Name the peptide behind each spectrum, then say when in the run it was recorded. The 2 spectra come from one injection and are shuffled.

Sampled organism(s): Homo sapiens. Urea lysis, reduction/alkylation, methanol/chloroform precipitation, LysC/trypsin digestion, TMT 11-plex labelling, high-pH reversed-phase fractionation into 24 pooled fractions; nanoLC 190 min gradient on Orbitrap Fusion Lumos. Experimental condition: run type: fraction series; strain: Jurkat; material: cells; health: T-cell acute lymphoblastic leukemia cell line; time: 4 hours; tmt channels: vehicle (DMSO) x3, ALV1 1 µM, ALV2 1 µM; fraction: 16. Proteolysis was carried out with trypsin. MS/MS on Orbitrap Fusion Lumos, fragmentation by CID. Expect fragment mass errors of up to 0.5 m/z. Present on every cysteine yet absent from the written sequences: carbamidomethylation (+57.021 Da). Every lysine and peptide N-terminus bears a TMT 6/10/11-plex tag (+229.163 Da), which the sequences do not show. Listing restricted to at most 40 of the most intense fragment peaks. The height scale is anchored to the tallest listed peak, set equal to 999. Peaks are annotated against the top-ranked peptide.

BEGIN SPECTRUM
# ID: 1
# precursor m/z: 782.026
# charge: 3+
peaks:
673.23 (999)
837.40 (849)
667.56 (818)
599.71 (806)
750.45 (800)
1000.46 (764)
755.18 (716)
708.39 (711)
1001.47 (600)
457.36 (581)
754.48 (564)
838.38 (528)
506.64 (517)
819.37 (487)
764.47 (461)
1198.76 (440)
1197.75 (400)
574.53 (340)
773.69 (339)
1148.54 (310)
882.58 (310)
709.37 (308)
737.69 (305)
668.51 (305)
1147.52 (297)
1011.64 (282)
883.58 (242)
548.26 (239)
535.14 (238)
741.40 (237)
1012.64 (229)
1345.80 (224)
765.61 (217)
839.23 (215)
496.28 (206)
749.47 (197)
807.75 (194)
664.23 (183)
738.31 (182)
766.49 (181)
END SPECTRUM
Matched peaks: 673.23 b10^2, 837.40 y6, 667.56 b4 or y10^2, 599.71 b9^2, 1000.46 y7, 708.39 y5, 1001.47 y7+i, 457.36 b2, 754.48 b11^2 or b5, 838.38 y6+i, 819.37 b12^2 or y6-H2O, 1197.75 b9, 574.53 y8^2, 882.58 b6, 709.37 y5+i, 1147.52 y8, 1011.64 b7, 548.26 y4, 535.14 b8^2, 1012.64 b7+i, 664.23 b10-H2O^2
Candidate: NLPLSQEGEFYECEDER [secure, 99%]
RT (min): 101.1

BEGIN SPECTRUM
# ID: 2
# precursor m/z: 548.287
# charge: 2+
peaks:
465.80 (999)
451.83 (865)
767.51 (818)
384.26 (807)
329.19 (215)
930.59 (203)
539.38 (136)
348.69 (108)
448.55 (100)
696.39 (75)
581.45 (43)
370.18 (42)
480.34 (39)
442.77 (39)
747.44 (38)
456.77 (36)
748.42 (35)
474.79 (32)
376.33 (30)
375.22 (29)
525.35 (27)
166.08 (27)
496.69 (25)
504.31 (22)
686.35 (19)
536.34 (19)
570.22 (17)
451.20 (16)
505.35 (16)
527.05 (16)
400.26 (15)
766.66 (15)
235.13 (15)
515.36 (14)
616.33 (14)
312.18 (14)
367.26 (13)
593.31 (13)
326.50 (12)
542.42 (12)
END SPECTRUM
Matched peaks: 465.80 b6^2, 767.51 b5, 384.26 b5^2, 329.19 y2, 930.59 b6, 539.38 prec-H2O^2, 348.69 b4^2, 696.39 b4, 581.45 b3, 480.34 b2, 166.08 y1, 400.26 y3, 367.26 b1
Candidate: HLTDAYF [secure, 99%]
RT (min): 75.4